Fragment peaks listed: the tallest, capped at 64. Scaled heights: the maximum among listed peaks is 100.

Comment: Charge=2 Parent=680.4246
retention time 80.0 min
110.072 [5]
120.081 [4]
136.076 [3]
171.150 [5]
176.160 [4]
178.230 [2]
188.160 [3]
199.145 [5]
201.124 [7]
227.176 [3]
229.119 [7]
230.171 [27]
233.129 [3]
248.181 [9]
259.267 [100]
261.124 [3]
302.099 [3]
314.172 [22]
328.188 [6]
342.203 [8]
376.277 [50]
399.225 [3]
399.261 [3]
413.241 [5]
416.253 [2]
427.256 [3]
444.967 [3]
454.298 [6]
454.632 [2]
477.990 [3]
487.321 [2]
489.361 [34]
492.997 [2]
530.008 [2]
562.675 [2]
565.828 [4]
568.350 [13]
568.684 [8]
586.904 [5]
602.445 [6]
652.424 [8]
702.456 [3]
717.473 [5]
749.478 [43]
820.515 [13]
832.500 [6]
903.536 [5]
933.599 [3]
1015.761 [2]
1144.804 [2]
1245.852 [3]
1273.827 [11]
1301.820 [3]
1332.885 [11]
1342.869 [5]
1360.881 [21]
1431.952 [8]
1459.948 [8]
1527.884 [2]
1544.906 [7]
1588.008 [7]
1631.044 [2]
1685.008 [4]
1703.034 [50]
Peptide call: VVDLLAPYIK[+229.1629], probability 0.99
Mods: a TMT 6/10/11-plex tag on K10
Chemical formula: C63[13C]4H111N12[15N]O16
Calculated monoisotopic mass: 1358.8376 Da
Precursor error: -2.2 ppm
Share of listed intensity explained: 38%
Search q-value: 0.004
Measured neutral mass: 1358.835 Da
Residues the ladder does not order: none
Peak assignments:
110.072 [5] n/a
120.081 [4] n/a
136.076 [3] imm. Y
171.150 [5] a2
176.160 [4] n/a
178.230 [2] n/a
188.160 [3] n/a
199.145 [5] b2
201.124 [7] n/a
227.176 [3] n/a
229.119 [7] n/a
230.171 [27] cleaved tag
233.129 [3] n/a
248.181 [9] n/a
259.267 [100] n/a
261.124 [3] n/a
302.099 [3] n/a
314.172 [22] b3
328.188 [6] int(VDL)
342.203 [8] int(DLL)
376.277 [50] y1
399.225 [3] n/a
399.261 [3] a4
413.241 [5] int(DLLA)
416.253 [2] n/a
427.256 [3] b4
444.967 [3] n/a
454.298 [6] n/a
454.632 [2] n/a
477.990 [3] n/a
487.321 [2] n/a
489.361 [34] y2
492.997 [2] n/a
530.008 [2] n/a
562.675 [2] n/a
565.828 [4] n/a
568.350 [13] n/a
568.684 [8] n/a
586.904 [5] n/a
602.445 [6] n/a
652.424 [8] y3
702.456 [3] n/a
717.473 [5] n/a
749.478 [43] y4
820.515 [13] y5
832.500 [6] n/a
903.536 [5] n/a
933.599 [3] y6
1015.761 [2] n/a
1144.804 [2] n/a
1245.852 [3] n/a
1273.827 [11] n/a
1301.820 [3] n/a
1332.885 [11] n/a
1342.869 [5] n/a
1360.881 [21] n/a
1431.952 [8] n/a
1459.948 [8] n/a
1527.884 [2] n/a
1544.906 [7] n/a
1588.008 [7] n/a
1631.044 [2] n/a
1685.008 [4] n/a
1703.034 [50] n/a

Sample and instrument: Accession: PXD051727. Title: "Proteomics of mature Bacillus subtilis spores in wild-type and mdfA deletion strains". The origin of the sample is Bacillus subtilis PY79. Sample conditions: strain: PY79; material: mature spores; extract: high pH reversed-phase peptide fraction; fraction: 5. Digested with trypsin. The mass spectrometer was Orbitrap Fusion.